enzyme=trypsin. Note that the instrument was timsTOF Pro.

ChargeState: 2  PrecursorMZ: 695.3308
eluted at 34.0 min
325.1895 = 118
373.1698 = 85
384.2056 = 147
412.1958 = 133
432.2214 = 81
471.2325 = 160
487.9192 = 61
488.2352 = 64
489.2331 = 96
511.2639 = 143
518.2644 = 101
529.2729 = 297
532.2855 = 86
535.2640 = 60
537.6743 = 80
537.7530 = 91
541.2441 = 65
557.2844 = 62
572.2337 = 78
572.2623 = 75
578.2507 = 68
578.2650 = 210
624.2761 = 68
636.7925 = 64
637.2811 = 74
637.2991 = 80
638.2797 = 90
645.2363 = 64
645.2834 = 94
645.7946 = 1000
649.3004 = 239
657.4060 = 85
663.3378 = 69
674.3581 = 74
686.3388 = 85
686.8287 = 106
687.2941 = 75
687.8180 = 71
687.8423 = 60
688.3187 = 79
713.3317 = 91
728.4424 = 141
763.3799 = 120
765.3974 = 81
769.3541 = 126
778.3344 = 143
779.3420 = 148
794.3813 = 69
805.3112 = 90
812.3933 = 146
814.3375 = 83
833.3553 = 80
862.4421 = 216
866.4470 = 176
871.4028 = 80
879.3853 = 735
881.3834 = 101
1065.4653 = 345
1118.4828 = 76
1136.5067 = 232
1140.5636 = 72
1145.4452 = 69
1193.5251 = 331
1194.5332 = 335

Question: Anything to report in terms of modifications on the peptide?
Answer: Yes, modified as follows: propionamide on C9.

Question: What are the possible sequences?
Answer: VPGAWTEAC(+71.04)EQK
Match confidence: 99%

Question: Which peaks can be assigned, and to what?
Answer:
325.1895	b4
412.1958	PGAW internal
511.2639	b5
578.2650	y4
636.7925	y11-18^2
637.2811	y11-17^2
637.2991	y11-18^2+i
645.7946	y11^2
649.3004	y5
778.3344	y6
794.3813	b8-18
812.3933	b8
879.3853	y7
1065.4653	y8
1118.4828	y9-18
1136.5067	y9
1193.5251	y10
1194.5332	y10+i

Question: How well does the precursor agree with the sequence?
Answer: That is an error of +5.5 ppm, since the calculated m/z is 695.3270.

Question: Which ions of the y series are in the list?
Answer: y4, y5, y6, y7, y8, y9, y10 and y11.

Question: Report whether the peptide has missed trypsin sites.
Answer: Zero.

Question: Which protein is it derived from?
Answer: Cytosolic 10-formyltetrahydrofolate dehydrogenase (ALDH1L1, O75891), residues 230 to 241.